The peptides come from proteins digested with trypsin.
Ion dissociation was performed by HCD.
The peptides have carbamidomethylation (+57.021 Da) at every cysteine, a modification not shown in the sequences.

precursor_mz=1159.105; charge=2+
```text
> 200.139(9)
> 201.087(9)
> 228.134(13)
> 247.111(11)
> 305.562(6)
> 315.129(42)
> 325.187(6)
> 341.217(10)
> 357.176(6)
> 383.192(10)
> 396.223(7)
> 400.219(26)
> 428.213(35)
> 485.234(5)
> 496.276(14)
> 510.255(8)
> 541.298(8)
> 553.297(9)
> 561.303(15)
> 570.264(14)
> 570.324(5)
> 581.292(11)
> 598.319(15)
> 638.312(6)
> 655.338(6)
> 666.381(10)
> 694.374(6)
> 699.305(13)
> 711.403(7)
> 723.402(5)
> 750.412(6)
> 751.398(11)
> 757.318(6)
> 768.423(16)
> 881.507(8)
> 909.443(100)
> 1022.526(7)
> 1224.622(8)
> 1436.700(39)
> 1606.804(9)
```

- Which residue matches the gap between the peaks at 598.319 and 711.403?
  The peaks are 113.084 apart, matching leucine or isoleucine (L/I) with residue mass 113.084.

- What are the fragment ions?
  570.264,y4
699.305,y5
909.443,y7
1022.526,y8
1224.622,y10
1436.700,y12
1606.804,y14
201.087,b2
315.129,b3
428.213,b4
541.298,b5
598.319,b6
711.403,b7
768.423,b8
881.507,b9
581.292,b6-NH3
694.374,b7-NH3
750.412,b8-H2O
751.398,b8-NH3
400.219,a4
570.324,a6
200.139,int. NI-CO
228.134,int. NI
341.217,int. NII
357.176,int. ENI
383.192,int. GLPD
757.318,int. PIECQE

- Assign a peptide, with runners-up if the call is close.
  1) AENIIGLGLPDTTIPIECQEK(+6) | confident